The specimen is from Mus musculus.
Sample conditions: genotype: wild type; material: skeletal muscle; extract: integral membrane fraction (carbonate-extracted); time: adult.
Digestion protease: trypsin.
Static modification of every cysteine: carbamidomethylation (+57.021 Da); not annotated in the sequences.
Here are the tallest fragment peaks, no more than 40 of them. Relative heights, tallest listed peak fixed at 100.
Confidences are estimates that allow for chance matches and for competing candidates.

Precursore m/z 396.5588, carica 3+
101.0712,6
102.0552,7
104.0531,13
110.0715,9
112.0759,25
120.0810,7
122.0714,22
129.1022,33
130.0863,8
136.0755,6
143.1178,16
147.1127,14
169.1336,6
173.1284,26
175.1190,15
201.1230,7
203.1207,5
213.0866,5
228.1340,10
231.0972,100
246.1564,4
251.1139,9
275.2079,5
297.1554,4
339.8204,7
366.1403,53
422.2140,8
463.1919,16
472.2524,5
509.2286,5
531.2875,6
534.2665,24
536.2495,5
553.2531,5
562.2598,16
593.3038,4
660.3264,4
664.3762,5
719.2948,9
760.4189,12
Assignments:
  129.1022 y1-H2O
  147.1127 y1
  760.4189 y6
  228.1340 b2
  130.0863 y1-NH3
  102.0552 immonium E
  101.0712 immonium Q
  472.2524 y8-NH3^2+
  275.2079 y2
Interpretation: [Formyl]-AKTVEQEVKK [very weak, 20%]; AK[Formyl]TVEQEVKK [very weak, 15%]
The fragments leave the site open.
Neutral mass: 1186.655 Da